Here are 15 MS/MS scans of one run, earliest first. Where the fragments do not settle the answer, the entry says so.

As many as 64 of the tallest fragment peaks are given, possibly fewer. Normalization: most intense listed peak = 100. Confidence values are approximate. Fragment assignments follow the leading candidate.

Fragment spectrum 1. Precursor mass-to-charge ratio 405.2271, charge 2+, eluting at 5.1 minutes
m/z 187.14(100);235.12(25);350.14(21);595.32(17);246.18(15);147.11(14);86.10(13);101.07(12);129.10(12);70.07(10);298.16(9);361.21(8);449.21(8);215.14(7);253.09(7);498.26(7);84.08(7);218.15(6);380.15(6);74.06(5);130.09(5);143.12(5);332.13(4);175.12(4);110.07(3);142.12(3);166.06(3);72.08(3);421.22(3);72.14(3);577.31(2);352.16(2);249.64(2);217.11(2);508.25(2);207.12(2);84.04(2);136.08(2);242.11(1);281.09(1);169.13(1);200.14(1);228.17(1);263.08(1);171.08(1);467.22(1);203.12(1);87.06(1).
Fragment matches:
147.11 y1 +K
246.18 y2 +V
361.21 y3 +D
498.26 y4 +H
249.64 y4^2
595.32 y5 +P
298.16 y5^2
215.14 b2 +TL
129.10 y1-H2O
130.09 y1-NH3
228.17 y2-H2O
577.31 y5-H2O
74.06 a1
187.14 a2
207.12 internal-PH-CO
235.12 internal-PH
253.09 internal-HD
350.14 internal-PHD
352.16 internal-HDV
449.21 internal-PHDV
70.07 Imm-P
72.08 Imm-V
84.08 Imm-K-NH3
86.10 Imm-L/I
110.07 Imm-H
Suggested sequence: TLPHDVK
Est. probability: 0.99
Modifications: none; Intensity explained: 82%; Bond coverage: 5 of 6; Protein match: Uncharacterized protein (NITMOv2_1173, A0A0K2G9R6)

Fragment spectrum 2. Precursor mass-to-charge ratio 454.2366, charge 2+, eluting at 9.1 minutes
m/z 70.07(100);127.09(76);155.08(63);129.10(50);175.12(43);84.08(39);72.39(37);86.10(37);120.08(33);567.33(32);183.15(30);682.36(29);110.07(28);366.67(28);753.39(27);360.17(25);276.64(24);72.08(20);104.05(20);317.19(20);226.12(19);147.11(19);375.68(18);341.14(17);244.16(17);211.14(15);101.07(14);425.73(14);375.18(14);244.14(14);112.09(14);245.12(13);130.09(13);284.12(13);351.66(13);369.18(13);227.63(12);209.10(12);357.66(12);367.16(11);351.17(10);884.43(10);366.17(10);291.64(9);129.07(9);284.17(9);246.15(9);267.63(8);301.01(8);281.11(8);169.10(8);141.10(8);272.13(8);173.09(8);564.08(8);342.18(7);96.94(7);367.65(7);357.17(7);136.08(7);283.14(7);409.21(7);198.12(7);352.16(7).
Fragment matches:
175.12 y1 +R
246.15 y2 +A
317.19 y3 +A
227.63 y4^2 +H
567.33 y5 +I
284.17 y5^2
682.36 y6 +D
753.39 y7 +A
425.73 y8^2 +P
155.08 b2 +GP
226.12 b3 +A
341.14 b4 +D
127.09 a2
198.12 a3
141.10 internal-PA-CO
169.10 internal-PA
209.10 internal-HA
284.12 internal-PAD
366.17 internal-DIH
70.07 Imm-P
86.10 Imm-L/I
110.07 Imm-H
112.09 Imm-R-NH3
Suggested sequence: GPADIHAAR
Est. probability: 0.99
Modifications: none; Intensity explained: 49%; Bond coverage: 8 of 8; Protein match: Pyruvate kinase (pyk, A0A0K2GJ54)

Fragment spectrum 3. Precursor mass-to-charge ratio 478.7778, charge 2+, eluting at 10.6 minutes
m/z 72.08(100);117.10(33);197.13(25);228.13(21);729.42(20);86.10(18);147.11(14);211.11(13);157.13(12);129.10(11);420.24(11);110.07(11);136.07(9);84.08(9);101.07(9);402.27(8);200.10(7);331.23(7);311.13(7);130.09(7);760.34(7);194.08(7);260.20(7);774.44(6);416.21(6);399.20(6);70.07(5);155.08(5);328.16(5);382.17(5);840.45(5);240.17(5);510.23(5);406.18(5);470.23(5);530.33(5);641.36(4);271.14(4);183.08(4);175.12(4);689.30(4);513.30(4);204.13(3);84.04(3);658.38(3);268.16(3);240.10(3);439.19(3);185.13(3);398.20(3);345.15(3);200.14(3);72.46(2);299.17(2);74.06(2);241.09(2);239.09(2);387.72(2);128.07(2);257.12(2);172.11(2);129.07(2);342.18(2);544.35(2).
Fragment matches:
147.11 y1 +K
260.20 y2 +L
331.23 y3 +A
402.27 y4 +A
530.33 y5 +Q
658.38 y6 +Q
729.42 y7 +A
228.13 b2 +VQ
299.17 b3 +A
129.10 y1-H2O
130.09 y1-NH3
513.30 y5-NH3
641.36 y6-NH3
840.45 y8-NH3
211.11 b2-NH3
200.14 a2
157.13 internal-AL-CO
172.11 internal-QA-CO
185.13 internal-AL
200.10 internal-QA
257.12 internal-QQ
271.14 internal-QAA
328.16 internal-QAQ
399.20 internal-AQQA
72.08 Imm-V
84.04 Imm-Q-NH3
84.08 Imm-K-NH3
86.10 Imm-L/I
101.07 Imm-Q
Suggested sequence: VQAQQAALK
Est. probability: 0.99
Modifications: none; Intensity explained: 60%; Bond coverage: 7 of 8; Protein match: Sec-independent protein translocase protein TatA (tatA, A0A0K2G6Z2)

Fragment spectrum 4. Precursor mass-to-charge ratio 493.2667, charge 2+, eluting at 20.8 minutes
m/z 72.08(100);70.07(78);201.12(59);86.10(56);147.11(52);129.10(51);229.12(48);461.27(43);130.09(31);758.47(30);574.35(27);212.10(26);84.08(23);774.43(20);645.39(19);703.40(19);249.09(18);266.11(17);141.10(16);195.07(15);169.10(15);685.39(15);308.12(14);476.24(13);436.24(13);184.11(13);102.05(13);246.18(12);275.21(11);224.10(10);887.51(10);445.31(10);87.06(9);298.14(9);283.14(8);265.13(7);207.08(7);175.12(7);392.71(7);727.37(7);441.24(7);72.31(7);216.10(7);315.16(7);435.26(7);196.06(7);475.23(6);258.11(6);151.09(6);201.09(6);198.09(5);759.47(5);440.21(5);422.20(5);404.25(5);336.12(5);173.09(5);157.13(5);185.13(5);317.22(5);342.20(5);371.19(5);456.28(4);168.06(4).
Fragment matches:
147.11 y1 +K
246.18 y2 +V
317.22 y3 +A
404.25 y4 +S
461.27 y5 +G
574.35 y6 +I
703.40 y7 +E
774.43 y8 +A
436.24 y9^2 +P
212.10 b2 +NP
283.14 b3 +A
129.10 y1-H2O
130.09 y1-NH3
685.39 y7-H2O
195.07 b2-NH3
265.13 b3-H2O
266.11 b3-NH3
87.06 a1
184.11 a2
141.10 internal-PA-CO
169.10 internal-PA
173.09 internal-AE-CO
198.09 internal-GSA-H2O
201.09 internal-AE
216.10 internal-GSA
298.14 internal-PAE
315.16 internal-GSAV
371.19 internal-AEIG
70.07 Imm-P
72.08 Imm-V
84.08 Imm-K-NH3
86.10 Imm-L/I
102.05 Imm-E
Suggested sequence: NPAEIGSAVK
Est. probability: 0.99
Modifications: none; Intensity explained: 67%; Bond coverage: 9 of 9; Protein match: Succinate--CoA ligase [ADP-forming] subunit alpha (sucD, A0A0K2G850)
Likely also present: VELAEGLKK (2+), giving b2 229.12, y2 275.21, b3 342.20, y4 445.31, y6 645.39, y7 758.47, y8 887.51

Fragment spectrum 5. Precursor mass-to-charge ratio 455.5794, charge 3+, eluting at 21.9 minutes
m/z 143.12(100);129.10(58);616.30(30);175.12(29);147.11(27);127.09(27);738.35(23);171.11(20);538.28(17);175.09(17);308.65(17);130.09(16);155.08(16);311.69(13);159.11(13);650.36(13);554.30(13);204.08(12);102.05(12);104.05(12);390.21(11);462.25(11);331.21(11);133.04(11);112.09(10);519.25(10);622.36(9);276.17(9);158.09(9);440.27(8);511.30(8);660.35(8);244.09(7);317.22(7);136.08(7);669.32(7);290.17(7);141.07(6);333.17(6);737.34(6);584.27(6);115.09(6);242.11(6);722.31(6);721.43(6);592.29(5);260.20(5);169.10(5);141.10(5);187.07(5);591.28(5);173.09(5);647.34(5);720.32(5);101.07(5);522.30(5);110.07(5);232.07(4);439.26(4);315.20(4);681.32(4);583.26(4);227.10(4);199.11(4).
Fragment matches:
175.12 y1 +R
390.21 y3 +SQ
519.25 y4 +E
616.30 y5 +P
308.65 y5^2
647.34 y11^2
169.10 b2 +AP
650.36 b6
158.09 y1-NH3
141.10 a2
622.36 a6
101.07 Imm-Q
102.05 Imm-E
112.09 Imm-R-NH3
Suggested sequence: APDRPIVPESQR
Est. probability: 0.99
Modifications: none; Intensity explained: 22%; Bond coverage: 7 of 11; Protein match: D-glycero-beta-D-manno-heptose 1-phosphate adenylyltransferase (rfaEb, A0A0K2GK64)

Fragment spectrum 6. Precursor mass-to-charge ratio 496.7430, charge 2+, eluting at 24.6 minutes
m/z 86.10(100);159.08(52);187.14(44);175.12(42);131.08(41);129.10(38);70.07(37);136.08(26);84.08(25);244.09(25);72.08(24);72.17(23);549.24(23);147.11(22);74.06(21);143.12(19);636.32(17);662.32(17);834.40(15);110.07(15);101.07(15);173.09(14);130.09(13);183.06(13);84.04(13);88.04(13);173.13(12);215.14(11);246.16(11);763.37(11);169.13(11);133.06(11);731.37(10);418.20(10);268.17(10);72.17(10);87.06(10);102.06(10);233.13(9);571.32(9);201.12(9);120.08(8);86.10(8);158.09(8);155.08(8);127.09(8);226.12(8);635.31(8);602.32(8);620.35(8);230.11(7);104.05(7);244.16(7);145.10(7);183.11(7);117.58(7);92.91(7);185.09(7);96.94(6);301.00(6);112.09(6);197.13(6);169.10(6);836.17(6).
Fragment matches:
175.12 y1 +R
418.20 y3 +NE
549.24 y4 +M
662.32 y5 +L
763.37 y6 +T
834.40 y7 +A
159.08 b2 +SA
230.11 b3 +A
158.09 y1-NH3
131.08 a2
74.06 Imm-T
84.04 Imm-E-H2O
86.10 Imm-L/I
87.06 Imm-N
102.06 Imm-E
104.05 Imm-M
112.09 Imm-R-NH3
Suggested sequence: SAATLMNER
Est. probability: 0.99
Modifications: none; Intensity explained: 38%; Bond coverage: 6 of 8; Protein match: Bifunctional protein PutA (putA, A0A0K2GCA8)

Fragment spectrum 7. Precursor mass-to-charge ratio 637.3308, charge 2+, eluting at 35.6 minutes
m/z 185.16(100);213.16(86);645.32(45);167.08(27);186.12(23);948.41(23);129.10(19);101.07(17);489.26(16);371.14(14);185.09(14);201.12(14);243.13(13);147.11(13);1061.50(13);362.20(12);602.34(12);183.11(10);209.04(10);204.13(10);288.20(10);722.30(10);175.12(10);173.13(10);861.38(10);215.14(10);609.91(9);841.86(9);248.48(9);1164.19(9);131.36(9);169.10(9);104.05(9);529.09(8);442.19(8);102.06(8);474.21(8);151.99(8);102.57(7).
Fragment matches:
147.11 y1 +K
204.13 y2 +G
362.20 y4 +SA
645.32 y7 +PDA
861.38 y9 +TD
948.41 y10 +S
1061.50 y11 +L
213.16 b2 +VL
129.10 y1-H2O
186.12 y2-H2O
185.16 a2
173.13 internal-LS-CO
183.11 internal-LS-H2O
201.12 internal-LS
442.19 internal-PDASA
Suggested sequence: VLLSTDPDASAGK
Est. probability: 0.99
Modifications: none; Intensity explained: 60%; Bond coverage: 7 of 12; Protein match: Putative alpha-glucosidase (aglA, A0A0K2GHC2)

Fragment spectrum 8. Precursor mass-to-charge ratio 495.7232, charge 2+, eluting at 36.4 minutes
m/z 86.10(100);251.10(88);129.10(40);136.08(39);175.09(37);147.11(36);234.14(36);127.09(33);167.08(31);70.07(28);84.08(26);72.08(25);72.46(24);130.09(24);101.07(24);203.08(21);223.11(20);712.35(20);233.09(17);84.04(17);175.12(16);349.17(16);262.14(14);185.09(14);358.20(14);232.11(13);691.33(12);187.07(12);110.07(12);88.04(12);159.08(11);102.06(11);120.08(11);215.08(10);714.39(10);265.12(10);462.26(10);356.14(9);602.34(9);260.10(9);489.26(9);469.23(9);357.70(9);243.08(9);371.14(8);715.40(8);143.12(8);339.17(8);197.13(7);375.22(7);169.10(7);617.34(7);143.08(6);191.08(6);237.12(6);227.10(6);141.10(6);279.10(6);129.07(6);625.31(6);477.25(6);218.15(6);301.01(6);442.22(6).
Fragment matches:
147.11 y1 +K
234.14 y2 +S
349.17 y3 +D
462.26 y4 +L
712.35 y6 +SY
279.10 b2 +DY
129.10 y1-H2O
130.09 y1-NH3
88.04 a1
251.10 a2
84.08 Imm-K-NH3
86.10 Imm-L/I
136.08 Imm-Y
Suggested sequence: DYSYLDSK
Est. probability: 0.99
Modifications: none; Intensity explained: 42%; Bond coverage: 5 of 7; Protein match: D-lactate dehydrogenase (cytochrome) (NITMOv2_1866, A0A0K2GBE0)

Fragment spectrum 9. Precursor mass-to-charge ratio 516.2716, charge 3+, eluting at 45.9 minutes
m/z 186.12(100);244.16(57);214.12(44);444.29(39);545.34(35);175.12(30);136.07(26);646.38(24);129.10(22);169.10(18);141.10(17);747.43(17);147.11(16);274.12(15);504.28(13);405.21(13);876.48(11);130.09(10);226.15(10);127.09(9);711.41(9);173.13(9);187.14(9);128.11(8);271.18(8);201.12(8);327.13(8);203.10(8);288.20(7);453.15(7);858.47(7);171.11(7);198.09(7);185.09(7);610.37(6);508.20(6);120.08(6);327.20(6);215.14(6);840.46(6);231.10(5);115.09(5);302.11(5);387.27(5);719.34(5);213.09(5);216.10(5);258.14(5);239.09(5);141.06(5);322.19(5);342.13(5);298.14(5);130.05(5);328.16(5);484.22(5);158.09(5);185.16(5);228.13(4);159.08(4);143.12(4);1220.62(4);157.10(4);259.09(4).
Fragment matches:
175.12 y1 +R
288.20 y2 +I
387.27 y3 +V
444.29 y4 +G
545.34 y5 +T
646.38 y6 +T
747.43 y7 +T
876.48 y8 +E
1220.62 y12
214.12 b2 +NV
327.20 b3 +I
158.09 y1-NH3
271.18 y2-NH3
858.47 y8-H2O
186.12 a2
129.10 internal-GV-CO
141.06 internal-GT-H2O
143.12 internal-IG-CO
157.10 internal-GV
159.08 internal-GT
171.11 internal-IG
185.09 internal-TT-H2O
198.09 internal-GGT-H2O
203.10 internal-TT
213.09 internal-TE-H2O
216.10 internal-GGT
228.13 internal-IGG
231.10 internal-TE
258.14 internal-TGV
259.09 internal-EE
Suggested sequence: NVIGGTEETTTGVIR
Est. probability: 0.99
Modifications: none; Intensity explained: 56%; Bond coverage: 10 of 14; Protein match: Adenosylhomocysteinase (ahcY, A0A0K2G8F8)

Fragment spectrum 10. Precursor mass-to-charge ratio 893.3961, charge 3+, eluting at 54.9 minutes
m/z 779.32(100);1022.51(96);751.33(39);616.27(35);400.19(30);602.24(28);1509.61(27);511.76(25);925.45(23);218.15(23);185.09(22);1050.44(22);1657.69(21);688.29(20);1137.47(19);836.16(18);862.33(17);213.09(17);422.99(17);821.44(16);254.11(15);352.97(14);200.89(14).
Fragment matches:
218.15 y2 +AK
925.45 y8
1022.51 y9 +P
511.76 y9^2
400.19 b4
616.27 b6 +SE
779.32 b7 +Y
1050.44 b10 +PSS
1137.47 b11 +S
1509.61 b14 +QDE
751.33 a7
185.09 internal-PS
Suggested sequence: RAGDSEYPSSSQDEFPSYEQTVAK
Est. probability: 0.90
Modifications: none; Intensity explained: 70%; Bond coverage: 9 of 23; Protein match: RNA polymerase, sigma-54 (Sigma N) factor (rpoN, A0A0K2G9L8)

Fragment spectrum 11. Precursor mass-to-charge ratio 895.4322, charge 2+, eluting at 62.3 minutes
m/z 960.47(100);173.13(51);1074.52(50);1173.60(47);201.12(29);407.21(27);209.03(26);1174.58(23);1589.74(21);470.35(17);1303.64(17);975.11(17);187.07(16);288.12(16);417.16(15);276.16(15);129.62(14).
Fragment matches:
276.16 y2 +TR
407.21 y3 +M
960.47 y8
1074.52 y9 +N
1173.60 y10 +V
1589.74 y14
201.12 b2 +TV
173.13 a2
187.07 internal-GE
288.12 internal-TGE
417.16 internal-TGEE
Suggested sequence: TVTGEEVNPELVDMTR
Est. probability: 0.90
Modifications: none; Intensity explained: 77%; Bond coverage: 6 of 15; Protein match: P-type copper-exporting ATPase (actP, A0A0K2GE73)

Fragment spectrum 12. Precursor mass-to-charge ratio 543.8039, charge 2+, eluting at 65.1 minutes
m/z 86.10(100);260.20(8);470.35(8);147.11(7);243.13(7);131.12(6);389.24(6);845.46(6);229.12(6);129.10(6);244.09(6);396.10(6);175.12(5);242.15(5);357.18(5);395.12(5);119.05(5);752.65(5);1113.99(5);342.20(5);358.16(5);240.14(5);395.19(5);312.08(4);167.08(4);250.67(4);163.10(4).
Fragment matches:
147.11 y1 +K
260.20 y2 +I
389.24 y3 +E
845.46 y7
242.15 b2 +IQ
357.18 b3 +D
129.10 y1-H2O
229.12 internal-DI
243.13 internal-EI
342.20 internal-DIL
358.16 internal-LDE
86.10 Imm-L/I
Suggested sequence: IQDILDEIK
Est. probability: 0.99
Modifications: none; Intensity explained: 68%; Bond coverage: 5 of 8; Protein match: Uncharacterized protein (NITMOv2_1728, A0A0K2GB23)

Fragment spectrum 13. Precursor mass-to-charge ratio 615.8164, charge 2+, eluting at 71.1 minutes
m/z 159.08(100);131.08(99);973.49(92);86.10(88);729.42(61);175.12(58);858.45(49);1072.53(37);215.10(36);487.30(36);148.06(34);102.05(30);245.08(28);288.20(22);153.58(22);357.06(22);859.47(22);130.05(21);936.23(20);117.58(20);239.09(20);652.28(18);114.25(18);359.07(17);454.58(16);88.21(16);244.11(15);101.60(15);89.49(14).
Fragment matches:
175.12 y1 +R
288.20 y2 +I
487.30 y4 +QA
729.42 y6 +LE
858.45 y7 +E
973.49 y8 +D
159.08 b2 +SA
131.08 a2
215.10 internal-VD
245.08 internal-DE
86.10 Imm-L/I
102.05 Imm-E
Suggested sequence: SAVDELEQAIR
Est. probability: 0.99
Modifications: none; Intensity explained: 67%; Bond coverage: 7 of 10; Protein match: Response regulator, LuxR family (NITMOv2_4017, A0A0K2GHK1)

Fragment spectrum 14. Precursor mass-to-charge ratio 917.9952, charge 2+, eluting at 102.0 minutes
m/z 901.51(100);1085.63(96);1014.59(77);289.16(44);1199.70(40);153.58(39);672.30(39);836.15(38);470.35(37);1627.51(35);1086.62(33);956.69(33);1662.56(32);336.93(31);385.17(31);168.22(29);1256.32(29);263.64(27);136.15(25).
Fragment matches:
289.16 y3 +GGR
901.51 y9
1014.59 y10 +I
1085.63 y11 +A
Suggested sequence: SFTAETIAIGSELLIGGR
Est. probability: 0.60

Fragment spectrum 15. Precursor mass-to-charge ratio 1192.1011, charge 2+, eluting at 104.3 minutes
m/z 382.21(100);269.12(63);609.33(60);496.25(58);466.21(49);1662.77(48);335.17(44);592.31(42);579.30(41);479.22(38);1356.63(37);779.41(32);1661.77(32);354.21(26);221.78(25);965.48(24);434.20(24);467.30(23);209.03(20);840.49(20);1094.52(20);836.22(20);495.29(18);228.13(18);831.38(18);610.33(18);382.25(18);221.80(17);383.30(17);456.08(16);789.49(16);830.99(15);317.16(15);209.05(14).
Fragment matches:
335.17 y3 +GMK
466.21 y4 +M
579.30 y5 +L
779.41 y7 +SL
965.48 y9 +GE
1094.52 y10 +E
1356.63 y12 +YV
1661.77 y15 +SFA
382.21 b4
495.29 b5 +L
609.33 b6 +N
592.31 b6-NH3
354.21 a4
467.30 a5
228.13 internal-NL
269.12 internal-PGN
496.25 internal-PGNLN
1662.77 y15+i
Suggested sequence: LPGNLNISFAYVEGESLLMGMK
Est. probability: 0.99
Modifications: none; Intensity explained: 70%; Bond coverage: 11 of 21; Protein match: Cysteine desulfurase IscS (iscS, A0A0K2GIC1)

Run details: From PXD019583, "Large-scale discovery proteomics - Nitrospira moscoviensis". Species sampled: Nitrospira moscoviensis. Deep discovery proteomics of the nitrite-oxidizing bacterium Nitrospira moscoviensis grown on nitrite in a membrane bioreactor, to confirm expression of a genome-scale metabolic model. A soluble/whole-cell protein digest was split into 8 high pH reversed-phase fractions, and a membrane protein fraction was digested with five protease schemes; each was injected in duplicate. Experimental condition: run type: fraction series; strain: M-1; genome: NZ_CP011801.1; material: cells; medium: NOB mineral salts medium with nitrite; setting: membrane bioreactor, steady state; extract: soluble protein fraction, high pH reversed-phase fractionated; fraction: high pH fraction 2. Digestion was done with trypsin. The instrument in this experiment was Q Exactive.